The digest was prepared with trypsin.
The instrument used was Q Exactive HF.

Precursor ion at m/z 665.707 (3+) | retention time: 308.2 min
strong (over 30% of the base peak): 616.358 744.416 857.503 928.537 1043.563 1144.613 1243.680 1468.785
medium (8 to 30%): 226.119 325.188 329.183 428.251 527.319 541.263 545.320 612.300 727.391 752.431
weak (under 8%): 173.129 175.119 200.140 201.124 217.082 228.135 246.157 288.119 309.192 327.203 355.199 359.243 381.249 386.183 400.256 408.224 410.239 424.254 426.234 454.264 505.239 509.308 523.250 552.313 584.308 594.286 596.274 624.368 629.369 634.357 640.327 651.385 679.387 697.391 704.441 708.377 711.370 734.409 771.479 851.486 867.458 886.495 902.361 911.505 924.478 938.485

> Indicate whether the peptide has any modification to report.
No reportable modification.

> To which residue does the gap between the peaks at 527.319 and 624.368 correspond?
The residue matching the gap of 97.049 is proline (P), residue mass 97.053.

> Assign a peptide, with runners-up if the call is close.
TVQVVPQVTDAIQAWIAR
Reliability: 99%
Competing matches: none

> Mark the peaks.
175.119  y1
246.157  y2
359.243  y3
545.320  y4
616.358  y5
744.416  y6
857.503  y7
928.537  y8
1043.563  y9
1144.613  y10
1243.680  y11
1468.785  y13
201.124  b2
329.183  b3
428.251  b4
527.319  b5
624.368  b6
752.431  b7
727.391  y6-NH3
911.505  y8-NH3
410.239  b4-H2O
509.308  b5-H2O
173.129  a2
400.256  a4
200.140  VQ-CO internal
217.082  TD internal
226.119  PQ internal
228.135  VQ internal
288.119  TDA internal
325.188  VPQ internal
327.203  VQV internal
386.183  QAW internal
424.254  QVVP internal
426.234  PQVT internal
541.263  PQVTD internal
612.300  PQVTDA internal

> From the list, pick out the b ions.
b2, b3, b4, b5, b6 and b7.

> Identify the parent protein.
CTP synthase (BN1205_105030, B6KVB6, Toxoplasma gondii), residues 166 to 183.